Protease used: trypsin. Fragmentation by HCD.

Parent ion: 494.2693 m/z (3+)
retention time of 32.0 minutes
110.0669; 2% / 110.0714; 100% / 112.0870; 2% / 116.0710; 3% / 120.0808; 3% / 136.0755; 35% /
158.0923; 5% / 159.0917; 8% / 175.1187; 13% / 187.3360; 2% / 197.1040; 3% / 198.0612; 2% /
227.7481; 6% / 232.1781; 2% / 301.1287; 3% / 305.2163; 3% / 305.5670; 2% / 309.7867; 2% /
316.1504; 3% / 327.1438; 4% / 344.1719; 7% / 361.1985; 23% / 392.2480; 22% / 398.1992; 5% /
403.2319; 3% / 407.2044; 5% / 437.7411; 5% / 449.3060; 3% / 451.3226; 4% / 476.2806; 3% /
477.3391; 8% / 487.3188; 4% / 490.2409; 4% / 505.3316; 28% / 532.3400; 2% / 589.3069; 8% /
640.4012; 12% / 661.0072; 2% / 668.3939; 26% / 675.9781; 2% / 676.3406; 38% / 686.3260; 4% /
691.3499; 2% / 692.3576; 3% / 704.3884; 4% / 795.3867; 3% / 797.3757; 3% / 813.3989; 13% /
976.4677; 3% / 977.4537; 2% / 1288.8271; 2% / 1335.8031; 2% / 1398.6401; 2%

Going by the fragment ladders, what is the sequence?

The 3+ precursor ion, m/z 494.2693, has neutral mass 1479.786 Da.

The y ions, taken from the C-terminus, build up from water plus a proton (19.018):
y1 175.1187: +156.1009 = R
y2 361.1985: +186.0798 = W
y3 490.2409: +129.0424 = E
y4 589.3069: +99.0660 = V
y5 676.3406: +87.0337 = S
y6 813.3989: +137.0583 = H
y7 976.4677: +163.0688 = Y
Subtract the last y ion from the whole peptide (MH+): 504.33 = perhaps L/I + S, or T + V, after taking off the terminal +304.21 (order unknown)

b series from the N-terminal end, starting value H+ (1.007):
b1 392.2480: +391.2407 = S with the terminal +304.21
b2 505.3316: +113.0836 = L/I
b3 668.3939: +163.0623 = Y

For the matched peptide, [TMTpro]-SLYHSVEWR, the calculated mass is 1479.780 Da. The steps do not tell L from I, so the letters chosen there are not shown by the ladders.

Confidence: 0.99
Peak labels: 110.07 -> imm(H) | 676.34 -> y5 | 136.08 -> imm(Y) | 505.33 -> b2 | 668.39 -> b3 | 361.20 -> y2 | 392.25 -> b1 | 813.40 -> y6 | 175.12 -> y1 | 640.40 -> a3 | 159.09 -> imm(W) | 589.31 -> y4 | 477.34 -> a2 | 344.17 -> y2-NH3 | 398.20 -> y6-H2O++ | 407.20 -> y6++ | 158.09 -> y1-NH3 | 437.74 -> b5-H2O++ | 490.24 -> y3 | 487.32 -> b2-H2O | 795.39 -> y6-H2O | 301.13 -> internal YH | 403.23 -> b4++ | 305.22 -> cleaved tag | 976.47 -> y7 | 316.15 -> internal SVE | 112.09 -> imm(R-NH3)